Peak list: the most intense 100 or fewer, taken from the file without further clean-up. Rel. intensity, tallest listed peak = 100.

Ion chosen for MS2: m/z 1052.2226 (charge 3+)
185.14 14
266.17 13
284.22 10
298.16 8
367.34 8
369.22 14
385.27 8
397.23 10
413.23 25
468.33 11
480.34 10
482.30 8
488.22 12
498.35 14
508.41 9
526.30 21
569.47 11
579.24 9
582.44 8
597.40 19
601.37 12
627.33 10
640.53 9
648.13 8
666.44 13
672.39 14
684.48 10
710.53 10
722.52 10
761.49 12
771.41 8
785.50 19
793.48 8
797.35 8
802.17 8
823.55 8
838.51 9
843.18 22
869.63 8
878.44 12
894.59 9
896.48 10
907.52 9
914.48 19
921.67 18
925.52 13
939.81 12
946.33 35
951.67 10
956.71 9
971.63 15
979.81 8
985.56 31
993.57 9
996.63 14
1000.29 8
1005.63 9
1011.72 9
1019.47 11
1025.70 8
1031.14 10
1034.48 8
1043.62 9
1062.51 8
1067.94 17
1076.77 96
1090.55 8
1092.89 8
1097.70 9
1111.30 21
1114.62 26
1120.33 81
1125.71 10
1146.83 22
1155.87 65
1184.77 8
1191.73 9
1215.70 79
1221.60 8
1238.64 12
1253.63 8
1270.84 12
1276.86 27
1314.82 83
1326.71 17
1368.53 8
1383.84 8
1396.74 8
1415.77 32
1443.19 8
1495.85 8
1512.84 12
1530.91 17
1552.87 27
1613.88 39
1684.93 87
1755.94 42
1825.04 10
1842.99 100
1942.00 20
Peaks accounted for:
* 488.22 = y4+
* 601.37 = y5+
* 672.39 = y6+
* 785.50 = y7+
* 914.48 = y8+
* 985.56 = y9+
* 1114.62 = y10+
* 1215.70 = y11+
* 1314.82 = y12+
* 1415.77 = y13+
* 1530.91 = y14+
* 946.33 = y18++
* 498.35 = b5+
* 684.48 = b6+
* 797.35 = b7+
* 896.48 = y8-H2O+
* 480.34 = b5-H2O+
* 666.44 = b6-H2O+
* 1034.48 = b10-H2O+
* 1076.77 = b21-H2O++
* 284.22 = a3+
Sequence: LTPSVE[Carbamidomethyl]LASPLVSAAMDTVTEAELAIELAR
Match confidence: 0.30
Runners-up: LTPSVELASPLVSAAM[Carbamidomethyl]DTVTEAELAIELAR - 0.25
Neutral mass: 3153.646 Da

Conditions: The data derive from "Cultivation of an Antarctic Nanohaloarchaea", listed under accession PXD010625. The proteins were cleaved with trypsin. For these measurements the instrument was Orbitrap Fusion Lumos. Fragment tolerance: 0.5 m/z.